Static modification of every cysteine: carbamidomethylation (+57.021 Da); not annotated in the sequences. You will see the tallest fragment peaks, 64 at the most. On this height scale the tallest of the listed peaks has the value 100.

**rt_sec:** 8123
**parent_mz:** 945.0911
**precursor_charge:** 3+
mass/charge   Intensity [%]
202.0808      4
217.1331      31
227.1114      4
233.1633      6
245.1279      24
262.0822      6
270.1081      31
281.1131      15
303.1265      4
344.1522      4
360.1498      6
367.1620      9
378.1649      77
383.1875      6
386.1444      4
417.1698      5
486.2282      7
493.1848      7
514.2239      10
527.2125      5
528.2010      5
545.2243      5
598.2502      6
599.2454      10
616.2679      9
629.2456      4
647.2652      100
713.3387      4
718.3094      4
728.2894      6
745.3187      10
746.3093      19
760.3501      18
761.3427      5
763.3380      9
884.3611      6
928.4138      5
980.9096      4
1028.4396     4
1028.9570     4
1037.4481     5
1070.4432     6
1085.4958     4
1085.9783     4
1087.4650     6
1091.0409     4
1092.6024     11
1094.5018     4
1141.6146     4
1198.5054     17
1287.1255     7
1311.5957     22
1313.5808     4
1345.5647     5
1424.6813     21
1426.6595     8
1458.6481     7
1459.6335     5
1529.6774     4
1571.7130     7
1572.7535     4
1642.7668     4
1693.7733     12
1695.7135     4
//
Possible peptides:
1. SNTGGQAFPQCVFDHWQILPGDPFD - 0.99
Chemical formula: C128H177N33O39S
Matched intensity: 67%
Cleavages seen: 13 of 24
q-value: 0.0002
Measured neutral mass: 2832.251 Da
Specificity: one end was not made by the enzyme
Assignments: 202.0808 is b2 | 217.1331 is int. FP-CO | 245.1279 is int. FP | 270.1081 is int. PGD | 281.1131 is y2 | 303.1265 is b3 | 344.1522 is int. TGGQ | 360.1498 is b4 | 367.1620 is int. PGDP | 378.1649 is y3 | 383.1875 is int. LPGD | 386.1444 is int. PQC | 417.1698 is b5 | 493.1848 is y4 | 514.2239 is int. PGDPF | 527.2125 is b6-H2O | 528.2010 is b6-NH3 | 545.2243 is b6 | 598.2502 is b7-H2O | 599.2454 is b7-NH3 | 616.2679 is b7 | 629.2456 is y6-H2O | 647.2652 is y6 | 745.3187 is b8-H2O | 746.3093 is b8-NH3 | 760.3501 is y7 | 763.3380 is b8 | 980.9096 is b17++ | 1028.4396 is b18-H2O++ | 1028.9570 is b18-NH3++ | 1037.4481 is b18++ | 1085.4958 is b19-NH3++

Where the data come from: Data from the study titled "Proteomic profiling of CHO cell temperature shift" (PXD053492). Origin (species): Cricetulus griseus. Sample conditions: strain: CHO-K1 (monoclonal antibody producing); material: cells; medium: SFM-II; treatment: 37 °C (no shift). The protease here was trypsin. The mass spectrometer used was Orbitrap Eclipse, with HCD as the fragmentation method.